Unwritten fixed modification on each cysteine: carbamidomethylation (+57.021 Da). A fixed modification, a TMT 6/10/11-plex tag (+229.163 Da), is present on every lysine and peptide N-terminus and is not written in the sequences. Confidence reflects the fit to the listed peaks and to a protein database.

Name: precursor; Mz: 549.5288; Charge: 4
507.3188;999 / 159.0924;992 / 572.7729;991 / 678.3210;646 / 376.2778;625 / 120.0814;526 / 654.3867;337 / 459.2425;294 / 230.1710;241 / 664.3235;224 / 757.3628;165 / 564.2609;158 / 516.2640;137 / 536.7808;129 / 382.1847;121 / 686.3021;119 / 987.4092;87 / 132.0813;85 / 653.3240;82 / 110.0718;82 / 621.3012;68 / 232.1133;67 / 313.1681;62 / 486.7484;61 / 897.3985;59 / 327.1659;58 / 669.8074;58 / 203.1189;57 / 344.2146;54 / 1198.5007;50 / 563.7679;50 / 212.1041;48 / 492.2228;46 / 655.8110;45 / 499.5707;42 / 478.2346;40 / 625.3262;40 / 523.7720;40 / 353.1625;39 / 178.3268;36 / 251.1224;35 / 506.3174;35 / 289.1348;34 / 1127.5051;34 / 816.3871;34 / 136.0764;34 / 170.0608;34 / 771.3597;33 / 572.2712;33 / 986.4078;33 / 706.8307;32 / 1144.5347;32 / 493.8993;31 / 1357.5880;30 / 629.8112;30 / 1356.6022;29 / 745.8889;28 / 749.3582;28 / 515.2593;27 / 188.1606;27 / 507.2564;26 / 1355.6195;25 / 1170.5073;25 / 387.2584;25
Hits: {"NDGHYRGDPNWFMK": 0.99}
Mods: only the fixed ones
Chemical formula: C93[13C]8H145N25[15N]2O26S
Error: +3.5 ppm
Backbone bonds with an ion: 13 of 13
Source protein: Transgelin (TAGLN, Q01995)
Protein positions: 141-154
Neutral mass: 2194.086 Da
Stretches of unproven order: none
Fragment matches: 507.3188 (y2), 159.0924 (Imm-W), 572.7729 (b8²⁺), 678.3210 (b10²⁺), 376.2778 (y1), 120.0814 (Imm-F), 654.3867 (y3), 459.2425 (b2), 230.1710 (intact tag), 564.2609 (b8-NH3²⁺), 516.2640 (b3), 382.1847 (b8³⁺), 653.3240 (b4), 110.0718 (Imm-H), 621.3012 (b9²⁺), 486.7484 (b6²⁺), 327.1659 (b4²⁺), 669.8074 (b10-NH3²⁺), 344.2146 (b1), 563.7679 (b8-H2O²⁺), 212.1041 (int(PN)), 492.2228 (int(YRGD)), 478.2346 (b6-NH3²⁺), 625.3262 (a4), 1127.5051 (b8-NH3), 816.3871 (b5), 136.0764 (Imm-Y), 771.3597 (b11²⁺), 1144.5347 (b8), 515.2593 (b7²⁺)

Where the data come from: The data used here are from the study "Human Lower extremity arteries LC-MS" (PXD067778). In terms of species, the sample is from Homo sapiens. Sample details: material: lower extremity artery. The proteins had been digested by trypsin. MS/MS on TripleTOF 5600, fragmentation by HCD.